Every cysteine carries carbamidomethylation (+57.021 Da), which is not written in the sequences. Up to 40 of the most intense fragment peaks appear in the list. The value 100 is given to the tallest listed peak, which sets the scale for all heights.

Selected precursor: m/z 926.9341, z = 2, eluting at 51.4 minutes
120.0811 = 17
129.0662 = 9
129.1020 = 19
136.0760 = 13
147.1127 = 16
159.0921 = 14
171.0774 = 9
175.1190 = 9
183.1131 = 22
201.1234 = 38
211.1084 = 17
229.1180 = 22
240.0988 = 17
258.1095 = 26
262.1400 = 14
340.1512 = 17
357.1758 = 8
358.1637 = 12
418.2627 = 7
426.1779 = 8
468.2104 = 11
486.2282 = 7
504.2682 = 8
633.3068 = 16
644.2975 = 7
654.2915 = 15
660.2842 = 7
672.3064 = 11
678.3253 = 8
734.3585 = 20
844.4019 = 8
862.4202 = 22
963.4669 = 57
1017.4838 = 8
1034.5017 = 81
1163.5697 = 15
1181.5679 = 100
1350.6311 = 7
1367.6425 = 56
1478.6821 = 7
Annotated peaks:
147.1127,y1
262.1400,y2
504.2682,y4
633.3068,y5
734.3585,y6
862.4202,y7
963.4669,y8
1034.5017,y9
1181.5679,y10
1367.6425,y11
229.1180,b2
358.1637,b3
486.2282,b4
672.3064,b5
129.1020,y1-H2O
844.4019,y7-H2O
1017.4838,y9-NH3
1163.5697,y10-H2O
1350.6311,y11-NH3
1478.6821,y12-NH3
211.1084,b2-H2O
340.1512,b3-H2O
468.2104,b4-H2O
654.2915,b5-H2O
201.1234,a2
240.0988,internal EQ-H2O
258.1095,internal EQ
357.1758,internal VEQ
120.0811,immonium F
159.0921,immonium W
Likeliest peptide: EVEQWFATQTEELN[+0.9840]K
Match confidence: firm, 99%
Molecular formula: C82H121N19O30 | Calculated mass: 1851.8527 Da | Matched intensity: 87% | Bonds covered: 12 of 14 | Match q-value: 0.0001 | Precursor neutral mass: 1851.854 Da

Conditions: Sample from Homo sapiens. Proteins were digested with trypsin.